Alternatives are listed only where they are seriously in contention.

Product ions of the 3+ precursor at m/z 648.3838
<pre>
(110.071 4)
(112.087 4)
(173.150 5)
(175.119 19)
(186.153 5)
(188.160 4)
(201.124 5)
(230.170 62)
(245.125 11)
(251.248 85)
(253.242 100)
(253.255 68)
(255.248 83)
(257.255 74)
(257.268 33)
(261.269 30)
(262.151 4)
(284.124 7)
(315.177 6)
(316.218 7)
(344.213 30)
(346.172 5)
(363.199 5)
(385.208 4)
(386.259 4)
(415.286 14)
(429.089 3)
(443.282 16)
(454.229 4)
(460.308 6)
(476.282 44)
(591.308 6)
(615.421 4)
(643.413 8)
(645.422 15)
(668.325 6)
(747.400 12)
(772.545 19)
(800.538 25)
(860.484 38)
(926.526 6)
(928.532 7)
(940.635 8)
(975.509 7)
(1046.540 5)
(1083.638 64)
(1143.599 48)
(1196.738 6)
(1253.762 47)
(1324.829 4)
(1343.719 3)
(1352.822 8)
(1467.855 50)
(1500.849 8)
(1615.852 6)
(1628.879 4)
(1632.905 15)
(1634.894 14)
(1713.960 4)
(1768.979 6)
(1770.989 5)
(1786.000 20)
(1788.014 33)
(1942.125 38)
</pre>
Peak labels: y1 +R 175.119 | y2 +S 262.151 | y3 +T 363.199 | y4 +L 476.282 | y5 +D 591.308 | y7 +GV 747.400 | y8 +L 860.484 | y9 +D 975.509 | y10 +A 1046.540 | y11 +P 1143.599 | y12 +K[+229.1629] 1500.849 | b1 +[+229.1629]-N 344.213 | b2 +V 443.282 | b3 +K[+229.1629] 800.538 | b7 1196.738 | b8 +G 1253.762 | b9 +V 1352.822 | b10 +D 1467.855 | y2-NH3 245.125 | y3-NH3 346.172 | a1 316.218 | a2 415.286 | a3 772.545 | a9 1324.829 | internal-PAD 284.124 | internal-DLGV 385.208 | internal-PADLG 454.229 | R-NH3 immonium 112.087 | intact tag 230.170
Peptide: [+229.1629]-NVK[+229.1629]PADLGVDLTSR
ID confidence: confident
Modified residues: a TMT 6/10/11-plex tag on the N-terminus and a TMT 6/10/11-plex tag on K3 | Theoretical neutral mass: 1942.1253 Da | Error: +2.2 ppm | Share of listed intensity explained: 40% | Cleavages seen: 13 of 13 | Cleavage: one end was not made by the enzyme | Order not fixed by the main ion series: none

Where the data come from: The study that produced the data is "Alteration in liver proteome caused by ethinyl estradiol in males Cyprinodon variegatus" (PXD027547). Taxonomy: Cyprinodon variegatus. The sample: run type: fraction series; material: liver; sex: male; TMT mix: 5 ethinyl estradiol 100 ng/L pools and 5 solvent control (DMSO) pools; time: 7 days exposure. The peptides come from proteins digested with trypsin. What were the spectra measured on? LTQ Orbitrap Elite.